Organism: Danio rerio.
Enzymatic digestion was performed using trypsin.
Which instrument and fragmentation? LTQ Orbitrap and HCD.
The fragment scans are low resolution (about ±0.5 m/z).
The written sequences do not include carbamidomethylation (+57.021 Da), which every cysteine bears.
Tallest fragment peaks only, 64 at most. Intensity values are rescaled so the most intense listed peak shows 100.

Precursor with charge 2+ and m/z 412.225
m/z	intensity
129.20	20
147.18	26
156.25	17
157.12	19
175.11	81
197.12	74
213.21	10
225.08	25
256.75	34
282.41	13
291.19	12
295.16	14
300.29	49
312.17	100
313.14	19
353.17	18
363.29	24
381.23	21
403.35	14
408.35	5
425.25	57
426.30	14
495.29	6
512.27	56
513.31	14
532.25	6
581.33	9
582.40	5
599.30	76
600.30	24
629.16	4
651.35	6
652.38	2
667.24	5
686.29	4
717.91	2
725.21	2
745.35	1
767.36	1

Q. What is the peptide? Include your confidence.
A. (pyro)-QLSSLHR (99%)

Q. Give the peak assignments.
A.
- y_1-H2O, 157.12
- y_1, 175.11
- a_2, 197.12
- b_2, 225.08
- y_4^2, 256.75
- y_5-H2O^2, 291.19
- b_3-NH3 or y_2-NH3, 295.16
- y_5^2, 300.29
- y_2 or b_3, 312.17
- b_4-H2O, 381.23
- prec-H2O^2, 403.35
- y_3-NH3, 408.35
- y_3, 425.25
- y_3 isotope, 426.30
- y_4, 512.27
- y_4 isotope, 513.31
- y_5-H2O, 581.33
- y_5, 599.30
- y_5 isotope, 600.30

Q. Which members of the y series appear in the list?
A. y1, y3, y4 and y5.

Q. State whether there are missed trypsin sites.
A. None were missed.

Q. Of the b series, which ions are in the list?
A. b2.